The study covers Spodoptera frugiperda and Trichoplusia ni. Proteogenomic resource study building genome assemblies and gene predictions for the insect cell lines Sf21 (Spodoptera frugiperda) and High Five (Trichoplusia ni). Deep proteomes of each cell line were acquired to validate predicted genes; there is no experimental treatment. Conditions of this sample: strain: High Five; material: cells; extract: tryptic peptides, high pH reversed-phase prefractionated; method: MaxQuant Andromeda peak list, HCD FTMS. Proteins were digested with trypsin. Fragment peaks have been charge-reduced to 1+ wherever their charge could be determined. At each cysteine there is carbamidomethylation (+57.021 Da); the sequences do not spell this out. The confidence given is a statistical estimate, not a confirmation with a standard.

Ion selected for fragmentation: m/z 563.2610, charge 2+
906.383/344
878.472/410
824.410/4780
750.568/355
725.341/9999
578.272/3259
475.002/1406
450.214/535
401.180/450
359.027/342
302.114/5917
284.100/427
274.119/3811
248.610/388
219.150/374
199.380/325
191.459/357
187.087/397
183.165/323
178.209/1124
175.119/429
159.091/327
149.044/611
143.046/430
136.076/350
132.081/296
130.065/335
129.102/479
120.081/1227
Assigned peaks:
* 120.081 = Imm-F
* 159.091 = Imm-W
* 175.119 = y1
* 274.119 = a2
* 284.100 = b2-H2O
* 302.114 = b2
* 401.180 = b3
* 450.214 = y4
* 578.272 = y6
* 725.341 = y7
* 824.410 = y8
Assignment: DWVFGAGMSR
Assignment confidence: 99%
Alternative assignments: none close
Elemental formula: C50H72N14O14S; Intensity explained: 78%; Backbone bonds with an ion: 5 of 9; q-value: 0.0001; Protein match: Nucleolar GTP-binding protein 2 (LOC113501444, A0A7E5WCK4); Location: 200-209; Precursor neutral mass: 1124.507 Da